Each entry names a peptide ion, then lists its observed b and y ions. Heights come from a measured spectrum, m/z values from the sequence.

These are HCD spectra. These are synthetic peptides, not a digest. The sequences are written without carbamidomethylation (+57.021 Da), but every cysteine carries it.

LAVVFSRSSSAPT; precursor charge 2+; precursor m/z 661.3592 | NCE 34
#1 185.128; 44 "b2"
#2 217.118; 100 "y2"
#3 284.197; 24 "b3"
#4 288.155; 4 "y3"
#5 383.265; 3 "b4"
#6 705.353; 3 "y7"
#7 773.467; 2 "b7"
#8 792.385; 10 "y8"
#9 939.453; 28 "y9"
#10 947.531; 2 "b9"
#11 1034.563; 6 "b10"
#12 1038.521; 20 "y10"
#13 1105.600; 20 "b11"
#14 1137.590; 8 "y11"
#15 1208.627; 3 "y12"

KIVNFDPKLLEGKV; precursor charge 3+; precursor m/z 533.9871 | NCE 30
#1 118.086; 11 "y1"
#2 242.186; 3 "b2"
#3 246.181; 3 "y2"
#4 303.203; 9 "y3"
#5 341.255; 5 "b3"
#6 393.758; 5 "y7++"
#7 432.245; 5 "y4"
#8 442.284; 100 "y8++"
#9 528.316; 10 "b9++"
#10 545.329; 9 "y5"
#11 602.366; 2 "b5"
#12 630.353; 8 "y11++"
#13 658.413; 18 "y6"
#14 679.888; 11 "y12++"
#15 717.393; 60 "b6"
#16 736.430; 4 "y13++"
#17 741.938; 4 "b13++"
#18 786.508; 6 "y7"
#19 883.561; 5 "y8"

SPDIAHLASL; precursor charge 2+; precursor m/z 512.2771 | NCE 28
#1 110.071; 3 "imm. H"
#2 132.102; 35 "y1"
#3 185.092; 35 "b2"
#4 219.134; 74 "y2"
#5 290.171; 7 "y3"
#6 300.119; 40 "b3"
#7 311.153; 12 "b6++"
#8 367.695; 31 "b7++"
#9 403.214; 46 "b8++"
#10 413.203; 10 "b4"
#11 446.730; 23 "b9++"
#12 468.761; 100 "y9++"
#13 484.240; 7 "b5"
#14 540.314; 15 "y5"
#15 611.351; 31 "y6"
#16 621.299; 36 "b6"
#17 724.435; 18 "y7"
#18 734.383; 26 "b7"
#19 805.420; 58 "b8"
#20 839.462; 59 "y8"
#21 892.452; 27 "b9"
#22 936.515; 8 "y9"

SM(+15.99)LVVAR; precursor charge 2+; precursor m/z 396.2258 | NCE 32
#1 175.119; 26 "y1"
#2 235.075; 31 "b2"
#3 246.156; 8 "y2"
#4 345.224; 27 "y3"
#5 348.159; 8 "b3"
#6 444.293; 49 "y4"
#7 557.377; 100 "y5"